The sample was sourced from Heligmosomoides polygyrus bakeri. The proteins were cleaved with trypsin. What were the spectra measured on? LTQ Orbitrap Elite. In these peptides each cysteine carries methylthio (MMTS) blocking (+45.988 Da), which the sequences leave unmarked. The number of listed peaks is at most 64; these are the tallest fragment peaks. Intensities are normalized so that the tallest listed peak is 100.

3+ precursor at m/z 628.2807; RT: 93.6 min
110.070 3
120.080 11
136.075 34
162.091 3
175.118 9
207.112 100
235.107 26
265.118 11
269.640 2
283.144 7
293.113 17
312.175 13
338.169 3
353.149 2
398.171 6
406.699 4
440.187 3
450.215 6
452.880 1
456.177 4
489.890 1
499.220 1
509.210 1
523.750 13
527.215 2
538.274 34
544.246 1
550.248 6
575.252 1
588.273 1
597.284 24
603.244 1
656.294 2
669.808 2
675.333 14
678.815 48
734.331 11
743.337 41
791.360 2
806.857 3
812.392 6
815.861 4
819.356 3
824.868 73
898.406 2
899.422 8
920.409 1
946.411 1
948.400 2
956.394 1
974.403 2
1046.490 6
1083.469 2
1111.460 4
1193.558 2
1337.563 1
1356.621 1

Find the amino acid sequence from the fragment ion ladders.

The uncharged mass of the precursor at m/z 628.2807 (3+) is 1881.820 Da.

In the y series, reading runs from the C-terminus and begins at water plus a proton (19.018):
y1 175.118: +156.100 = R
y2 312.175: +137.057 = H
y4 538.274: +226.099 = possibly E + P
y5 675.333: +137.059 = H
y6 812.392: +137.059 = H
y7 899.422: +87.030 = S
y8 1046.490: +147.068 = F
y9 1193.558: +147.068 = F
y10 1356.621: +163.063 = Y
Taking the last y ion from MH+ leaves 526.21 = an unread stretch

Start at 1.007 (a proton) and follow the b series from the N-terminus:
b2 235.107: +234.100 = possibly A + Y, or F + S, or H + P
b3 398.171: +163.064 = Y
b4 527.215: +129.044 = E

From these steps alone: <gap 234.100>YEYFFSHH<gap 226.099>HR.

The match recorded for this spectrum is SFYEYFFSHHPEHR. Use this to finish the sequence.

Gap 234.100 -> SF (234.100)
Gap 226.099 -> PE (226.095)
Calculated mass 1881.822 Da; observed 1881.820 Da.

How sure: high
Assigned peaks: 110.070 H immonium | 120.080 F immonium | 136.075 Y immonium | 175.118 y1+ | 207.112 a2+ | 235.107 b2+ | 265.118 internal YE-CO | 269.640 y4++ | 293.113 internal YE | 312.175 y2+ | 338.169 y5++ | 398.171 b3+ | 406.699 y6++ | 450.215 y7++ | 456.177 internal YEY | 499.220 a4+ | 523.750 y8++ | 527.215 b4+ | 538.274 y4+ | 550.248 y12+++ | 588.273 y9-H2O++ | 597.284 y9++ | 603.244 internal FYEY | 669.808 y10-H2O++ | 675.333 y5+ | 678.815 y10++ | 734.331 y11-H2O++ | 743.337 y11++ | 812.392 y6+ | 815.861 y12-H2O++ | 824.868 y12++ | 898.406 y13++ | 899.422 y7+ | 1046.490 y8+ | 1193.558 y9+ | 1356.621 y10+